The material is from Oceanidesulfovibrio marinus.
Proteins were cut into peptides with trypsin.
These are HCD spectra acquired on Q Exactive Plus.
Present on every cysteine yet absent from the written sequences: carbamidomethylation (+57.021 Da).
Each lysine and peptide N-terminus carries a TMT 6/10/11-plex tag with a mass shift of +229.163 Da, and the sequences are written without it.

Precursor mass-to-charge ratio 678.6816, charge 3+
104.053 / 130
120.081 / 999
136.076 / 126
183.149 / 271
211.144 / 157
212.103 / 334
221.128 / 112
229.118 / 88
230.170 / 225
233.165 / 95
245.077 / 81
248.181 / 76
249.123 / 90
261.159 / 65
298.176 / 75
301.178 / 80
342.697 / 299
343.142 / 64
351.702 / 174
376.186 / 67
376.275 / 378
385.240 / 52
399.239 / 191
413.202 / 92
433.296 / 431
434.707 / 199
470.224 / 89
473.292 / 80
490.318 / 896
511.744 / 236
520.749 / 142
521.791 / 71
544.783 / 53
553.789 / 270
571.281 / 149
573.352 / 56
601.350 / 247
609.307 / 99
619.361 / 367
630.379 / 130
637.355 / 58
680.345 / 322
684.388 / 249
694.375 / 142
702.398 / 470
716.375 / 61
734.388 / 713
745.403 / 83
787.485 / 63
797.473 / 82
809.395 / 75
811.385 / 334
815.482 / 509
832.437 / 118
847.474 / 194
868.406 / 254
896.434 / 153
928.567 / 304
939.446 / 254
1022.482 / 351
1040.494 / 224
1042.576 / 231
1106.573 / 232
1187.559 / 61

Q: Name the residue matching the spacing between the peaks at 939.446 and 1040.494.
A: Taking the difference yields 101.048, in agreement with threonine (T), residue mass 101.048.

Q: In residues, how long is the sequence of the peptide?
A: 15 residues.

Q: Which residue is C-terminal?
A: K = lysine.

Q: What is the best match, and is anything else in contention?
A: YSEAMGATFLDEGGK, probability 0.99

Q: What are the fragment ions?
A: M immonium 104.053; F immonium 120.081; Y immonium 136.076; internal-TF-CO 221.128; internal-LD 229.118; intact tag 230.170; internal-FL-CO 233.165; internal-DE 245.077; internal-TF 249.123; internal-FL 261.159; y4-H2O^2+ 301.178; internal-FLD 376.186; y1 376.275; y2 433.296; y3-NH3 473.292; y3 490.318; y4-H2O 601.350; b3 609.307; y4 619.361; b4 680.345; y5-H2O 716.375; y5 734.388; b5 811.385; y6 847.474; b6 868.406; b7 939.446; b8-H2O 1022.482; b8 1040.494; b9 1187.559
Another precursor seems to contribute: GSVQTIIPLSDGGGM[Oxidation]K [z=3] - y4 637.355; y5 694.375; b5 702.398; b6 815.482; y7 896.434; b7 928.567; y9 1106.573